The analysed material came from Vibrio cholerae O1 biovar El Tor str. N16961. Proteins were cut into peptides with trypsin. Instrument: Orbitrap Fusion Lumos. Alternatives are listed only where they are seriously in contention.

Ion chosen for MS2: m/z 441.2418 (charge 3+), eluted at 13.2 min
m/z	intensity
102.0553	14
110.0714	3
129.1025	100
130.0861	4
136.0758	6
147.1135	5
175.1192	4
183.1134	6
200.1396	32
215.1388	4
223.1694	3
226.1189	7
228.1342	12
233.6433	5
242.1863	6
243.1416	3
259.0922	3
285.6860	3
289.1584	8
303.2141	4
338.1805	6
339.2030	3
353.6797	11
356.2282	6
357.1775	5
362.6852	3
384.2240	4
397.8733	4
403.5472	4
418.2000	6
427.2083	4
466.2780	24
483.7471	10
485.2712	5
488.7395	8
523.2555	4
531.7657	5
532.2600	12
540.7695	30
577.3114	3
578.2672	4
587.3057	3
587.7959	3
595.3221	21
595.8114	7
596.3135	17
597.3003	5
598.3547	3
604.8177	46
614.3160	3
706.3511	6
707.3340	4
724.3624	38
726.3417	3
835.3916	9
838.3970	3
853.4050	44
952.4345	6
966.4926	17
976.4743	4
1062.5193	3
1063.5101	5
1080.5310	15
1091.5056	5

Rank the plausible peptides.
{"IKNLEEEYRK": "confident, 99%"}

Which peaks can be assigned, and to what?
102.0553 (imm E); 129.1025 (y(1)-18); 130.0861 (y(1)-17); 136.0758 (imm Y); 147.1135 (y(1)); 200.1396 (NL-28 internal); 228.1342 (NL internal); 233.6433 (y(3)^2+); 242.1863 (b(2)); 259.0922 (EE internal); 289.1584 (y(4)-18^2+); 303.2141 (y(2)); 339.2030 (b(3)-17); 353.6797 (y(5)-18^2+); 356.2282 (b(3)); 357.1775 (NLE internal); 362.6852 (y(5)^2+); 403.5472 (y(9)^3+); 418.2000 (y(6)-18^2+); 427.2083 (y(6)^2+); 466.2780 (y(3)); 483.7471 (y(7)^2+); 485.2712 (KNLE internal); 531.7657 (y(8)-18^2+); 532.2600 (y(8)-17^2+); 540.7695 (y(8)^2+); 577.3114 (y(4)-18); 595.3221 (y(4)); 595.8114 (y(9)-18^2+); 598.3547 (b(5)); 604.8177 (y(9)^2+); 706.3511 (y(5)-18); 707.3340 (y(5)-17); 724.3624 (y(5)); 835.3916 (y(6)-18); 853.4050 (y(6)); 966.4926 (y(7)); 1062.5193 (y(8)-18); 1063.5101 (y(8)-17); 1080.5310 (y(8))